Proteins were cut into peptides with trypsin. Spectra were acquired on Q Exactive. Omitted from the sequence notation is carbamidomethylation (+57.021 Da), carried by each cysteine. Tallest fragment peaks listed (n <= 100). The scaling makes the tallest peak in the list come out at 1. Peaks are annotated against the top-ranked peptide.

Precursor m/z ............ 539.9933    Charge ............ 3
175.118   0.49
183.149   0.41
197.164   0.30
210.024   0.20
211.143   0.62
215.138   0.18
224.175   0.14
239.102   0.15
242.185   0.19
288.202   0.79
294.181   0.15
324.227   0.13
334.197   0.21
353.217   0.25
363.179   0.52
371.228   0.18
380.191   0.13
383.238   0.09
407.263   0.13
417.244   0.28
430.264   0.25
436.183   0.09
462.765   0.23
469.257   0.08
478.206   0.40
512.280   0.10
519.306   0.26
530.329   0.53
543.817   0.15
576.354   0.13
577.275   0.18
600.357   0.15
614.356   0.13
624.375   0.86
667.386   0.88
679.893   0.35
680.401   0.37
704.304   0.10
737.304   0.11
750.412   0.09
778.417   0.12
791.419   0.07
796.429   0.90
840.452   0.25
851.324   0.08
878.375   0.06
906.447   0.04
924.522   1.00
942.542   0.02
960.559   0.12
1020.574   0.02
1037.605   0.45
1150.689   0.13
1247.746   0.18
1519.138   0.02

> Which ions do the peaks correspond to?
175.118 -> y1+, 288.202 -> y2+, 417.244 -> y3+, 530.329 -> y4+, 667.386 -> y5+, 334.197 -> y5++, 796.429 -> y6+, 924.522 -> y7+, 462.765 -> y7++, 1037.605 -> y8+, 519.306 -> y8++, 1150.689 -> y9+, 1247.746 -> y10+, 624.375 -> y10++, 242.185 -> b2+, 371.228 -> b3+, 778.417 -> y6-H2O+, 1020.574 -> y8-NH3+, 679.893 -> y11-H2O++, 224.175 -> b2-H2O+, 353.217 -> b3-H2O+, 183.149 -> internal PL-CO, 211.143 -> internal PL, 324.227 -> internal PLI, 380.191 -> internal EHI, 680.401 -> y11-H2O++ isotope

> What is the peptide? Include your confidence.
KLEPLIKEHIELR - confident, 99%

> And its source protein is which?
Apolipoprotein A-I isoform X1 (LOC100136573, A0A1S3NQ06), residues 138 to 150; it is shared, with other genes numbering 1.

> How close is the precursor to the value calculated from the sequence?
The theoretical value, m/z 539.9944, yields a relative error of -2.0 ppm.

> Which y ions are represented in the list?
y1, y2, y3, y4, y5, y6, y7, y8, y9 and y10.